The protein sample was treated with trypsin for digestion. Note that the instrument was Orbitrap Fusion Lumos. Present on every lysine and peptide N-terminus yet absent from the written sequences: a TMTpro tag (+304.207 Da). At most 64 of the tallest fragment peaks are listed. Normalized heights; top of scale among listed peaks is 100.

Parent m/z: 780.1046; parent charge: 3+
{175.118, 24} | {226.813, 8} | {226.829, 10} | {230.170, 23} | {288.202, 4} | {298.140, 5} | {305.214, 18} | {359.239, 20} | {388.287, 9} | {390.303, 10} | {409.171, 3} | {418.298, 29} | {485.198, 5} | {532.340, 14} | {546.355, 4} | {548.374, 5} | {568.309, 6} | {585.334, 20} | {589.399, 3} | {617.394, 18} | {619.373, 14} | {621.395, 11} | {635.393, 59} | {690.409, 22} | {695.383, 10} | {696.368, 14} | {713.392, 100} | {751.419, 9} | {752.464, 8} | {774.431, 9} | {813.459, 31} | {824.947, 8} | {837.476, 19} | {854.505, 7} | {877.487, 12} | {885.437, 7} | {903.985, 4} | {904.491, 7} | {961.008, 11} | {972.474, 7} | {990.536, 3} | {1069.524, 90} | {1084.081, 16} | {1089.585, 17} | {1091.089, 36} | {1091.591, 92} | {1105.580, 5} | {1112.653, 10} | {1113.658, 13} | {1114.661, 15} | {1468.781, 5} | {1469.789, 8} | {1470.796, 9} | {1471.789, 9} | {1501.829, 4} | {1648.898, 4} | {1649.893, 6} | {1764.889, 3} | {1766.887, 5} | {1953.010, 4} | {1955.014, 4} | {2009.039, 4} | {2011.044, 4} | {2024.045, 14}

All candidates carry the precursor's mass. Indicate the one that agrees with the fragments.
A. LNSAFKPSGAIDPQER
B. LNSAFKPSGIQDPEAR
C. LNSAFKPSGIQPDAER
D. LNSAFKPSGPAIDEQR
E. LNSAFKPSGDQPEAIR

E, namely LNSAFKPSGDQPEAIR. Count the b and y ions that match: 16 for A, 16 for B, 16 for C, 16 for D and 23 for E.

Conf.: very high, 99%
What each peak is:
175.118	y1
288.202	y2
298.140	internal-PEA
305.214	intact tag
359.239	y3
390.303	a1
418.298	b1
485.198	internal-PSGDQ
532.340	b2
568.309	y5-NH3
585.334	y5
617.394	internal-KPS
619.373	b3
635.393	b6++
690.409	b4
695.383	y6-H2O
696.368	y6-NH3
713.392	y6
751.419	y11++
774.431	parent-NH3+++
813.459	b10++
824.947	y12++
837.476	b5
877.487	b11++
885.437	y8
903.985	y14++
904.491	y14++ iso1
961.008	y15++
972.474	y9
990.536	b13++
1069.524	y10
1501.829	y11
1648.898	y12
1649.893	y12 iso1